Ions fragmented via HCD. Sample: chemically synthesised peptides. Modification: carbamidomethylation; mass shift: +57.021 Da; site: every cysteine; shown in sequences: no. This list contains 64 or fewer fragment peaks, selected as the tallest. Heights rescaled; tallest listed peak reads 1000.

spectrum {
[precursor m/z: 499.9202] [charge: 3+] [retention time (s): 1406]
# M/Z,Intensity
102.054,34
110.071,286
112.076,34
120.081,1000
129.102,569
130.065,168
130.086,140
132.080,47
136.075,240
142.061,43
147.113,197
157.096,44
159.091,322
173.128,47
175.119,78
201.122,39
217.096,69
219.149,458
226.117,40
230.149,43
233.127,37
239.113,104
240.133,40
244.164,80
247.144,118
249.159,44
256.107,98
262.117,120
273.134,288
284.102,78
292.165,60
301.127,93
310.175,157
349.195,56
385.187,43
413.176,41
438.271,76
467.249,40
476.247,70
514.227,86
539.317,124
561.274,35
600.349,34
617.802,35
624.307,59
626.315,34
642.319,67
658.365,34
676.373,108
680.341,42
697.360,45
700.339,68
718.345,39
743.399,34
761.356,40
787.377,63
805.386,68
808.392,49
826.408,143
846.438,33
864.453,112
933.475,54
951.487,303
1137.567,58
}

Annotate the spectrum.
110.071 -> H immonium, 120.081 -> F immonium, 129.102 -> y1-H2O, 130.086 -> y1-NH3, 136.075 -> Y immonium, 147.113 -> y1, 159.091 -> W immonium, 219.149 -> a2, 230.149 -> int(TK), 239.113 -> int(TH), 247.144 -> b2, 262.117 -> int(FN), 273.134 -> int(NW-CO), 292.165 -> y2-H2O, 301.127 -> int(NW), 310.175 -> y2, 413.176 -> int(SSTH), 438.271 -> y3, 476.247 -> y8++, 539.317 -> y4, 658.365 -> y5-H2O, 676.373 -> y5, 846.438 -> y7-H2O, 864.453 -> y7, 933.475 -> y8-H2O, 951.487 -> y8, 1137.567 -> y9

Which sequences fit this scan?
VFNWSSTHTKYK, probability 99%